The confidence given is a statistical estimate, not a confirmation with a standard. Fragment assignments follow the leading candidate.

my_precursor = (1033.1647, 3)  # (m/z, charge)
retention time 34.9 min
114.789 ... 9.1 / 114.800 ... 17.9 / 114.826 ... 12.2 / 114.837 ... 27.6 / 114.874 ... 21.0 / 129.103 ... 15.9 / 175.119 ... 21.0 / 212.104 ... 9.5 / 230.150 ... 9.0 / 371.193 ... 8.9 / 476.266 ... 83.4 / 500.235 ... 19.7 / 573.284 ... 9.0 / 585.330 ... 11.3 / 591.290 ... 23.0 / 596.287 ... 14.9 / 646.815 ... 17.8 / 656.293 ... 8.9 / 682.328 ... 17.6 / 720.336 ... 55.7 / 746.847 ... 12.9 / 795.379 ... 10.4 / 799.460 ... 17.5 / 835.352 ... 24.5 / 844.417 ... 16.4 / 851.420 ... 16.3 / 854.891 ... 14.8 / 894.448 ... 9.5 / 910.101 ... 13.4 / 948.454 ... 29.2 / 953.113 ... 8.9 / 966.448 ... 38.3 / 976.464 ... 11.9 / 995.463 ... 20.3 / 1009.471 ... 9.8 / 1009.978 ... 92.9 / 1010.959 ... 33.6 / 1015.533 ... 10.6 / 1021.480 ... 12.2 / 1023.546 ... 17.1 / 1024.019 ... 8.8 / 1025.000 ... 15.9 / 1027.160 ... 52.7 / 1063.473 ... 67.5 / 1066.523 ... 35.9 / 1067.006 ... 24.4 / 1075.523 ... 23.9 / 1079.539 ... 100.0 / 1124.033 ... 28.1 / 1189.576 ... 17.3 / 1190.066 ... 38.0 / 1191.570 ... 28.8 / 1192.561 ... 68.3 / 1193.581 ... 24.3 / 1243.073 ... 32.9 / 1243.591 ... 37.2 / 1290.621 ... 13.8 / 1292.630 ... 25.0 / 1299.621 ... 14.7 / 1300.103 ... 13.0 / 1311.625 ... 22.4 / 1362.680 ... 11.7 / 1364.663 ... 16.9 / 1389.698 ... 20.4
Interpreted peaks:
* 175.119 = y1
* 476.266 = y4
* 591.290 = y5
* 720.336 = y6
* 835.352 = y7
* 948.454 = y8
* 1063.473 = y9
* 1191.570 = y10
* 596.287 = y10++
* 1292.630 = y11
* 646.815 = y11++
* 682.328 = y12++
* 746.847 = y13++
* 854.891 = y15++
* 1009.978 = y18++
* 1066.523 = y19++
* 1124.033 = y20++
* 1192.561 = y21++
* 1243.073 = y22++
* 1299.621 = y23++
* 976.464 = y26+++
* 995.463 = y27+++
* 371.193 = b4
* 500.235 = b5
* 851.420 = b8
* 966.448 = b9
* 1079.539 = b10
* 1290.621 = b12
* 1389.698 = b13
* 1075.523 = b20++
* 1189.576 = b22++
* 1311.625 = b24++
* 1009.471 = b19-NH3++
* 1067.006 = b20-NH3++
* 1027.160 = parent-H2O+++
* 212.104 = int. PN
* 230.150 = int. TK
* 656.293 = int. PNVSEE
Likeliest peptide: LGAEELTHDIPNVSEEATKDLDEN[Deamidated]GMIR, confident
Chemical formula: C129H209N35O51S
Monoisotopic mass: 3096.4557 Da
Mass error: +5.3 ppm
Explained intensity: 72%
Bond coverage: 22 of 27
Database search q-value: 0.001
From protein: DNA-directed RNA polymerase subunit beta (rpoB, F0RA30)
Position in protein: 809-836
Observed mass: 3096.472 Da
Stretches of unproven order: A3-E4, P11-N12, S14-E15, G25-I27

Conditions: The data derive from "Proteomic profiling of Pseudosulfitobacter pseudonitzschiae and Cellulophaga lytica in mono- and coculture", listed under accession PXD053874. Species listed for the study: Cellulophaga lytica and Pseudosulfitobacter pseudonitzschiae. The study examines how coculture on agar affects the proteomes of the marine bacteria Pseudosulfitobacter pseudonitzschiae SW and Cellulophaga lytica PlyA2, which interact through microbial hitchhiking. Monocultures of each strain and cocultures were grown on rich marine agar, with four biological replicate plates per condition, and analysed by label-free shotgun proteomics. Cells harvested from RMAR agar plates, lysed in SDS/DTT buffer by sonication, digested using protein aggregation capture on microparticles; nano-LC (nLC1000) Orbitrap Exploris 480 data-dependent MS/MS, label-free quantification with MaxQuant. The sample: material: cells from agar colonies; medium: RMAR agar (1.2% agar). Protease for the digest: trypsin. Measured on Orbitrap Exploris 480 (HCD).